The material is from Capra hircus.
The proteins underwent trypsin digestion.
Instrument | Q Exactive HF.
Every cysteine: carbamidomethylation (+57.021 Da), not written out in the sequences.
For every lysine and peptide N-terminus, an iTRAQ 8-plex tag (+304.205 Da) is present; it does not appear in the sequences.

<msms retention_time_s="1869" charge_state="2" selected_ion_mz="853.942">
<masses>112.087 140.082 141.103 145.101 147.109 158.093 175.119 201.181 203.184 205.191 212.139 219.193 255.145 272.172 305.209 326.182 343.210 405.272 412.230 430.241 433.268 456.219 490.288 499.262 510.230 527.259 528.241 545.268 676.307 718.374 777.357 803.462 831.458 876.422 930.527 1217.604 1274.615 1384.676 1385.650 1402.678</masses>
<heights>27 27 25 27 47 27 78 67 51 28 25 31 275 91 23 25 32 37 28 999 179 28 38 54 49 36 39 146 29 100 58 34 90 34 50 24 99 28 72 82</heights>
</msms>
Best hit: QGGGNLVTMN(deam)SAPR [99%]
Modifications: deamidation on N10 | Theoretical neutral mass: 1705.8724 Da | Share of listed intensity explained: 80% | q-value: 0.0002 | Protein: Amine oxidase (LOC102170459, A0A452G0A7) | Residues: 202-215
Matched peaks:
- 175.119: y1
- 272.172: y2
- 343.210: y3
- 430.241: y4
- 545.268: y5
- 676.307: y6
- 777.357: y7
- 876.422: y8
- 1217.604: y12
- 1274.615: y13
- 433.268: b1
- 490.288: b2
- 718.374: b5
- 831.458: b6
- 930.527: b7
- 158.093: y1-NH3
- 255.145: y2-NH3
- 326.182: y3-NH3
- 412.230: y4-H2O
- 527.259: y5-H2O
- 528.241: y5-NH3
- 405.272: a1
- 803.462: a6
- 112.087: immonium R-NH3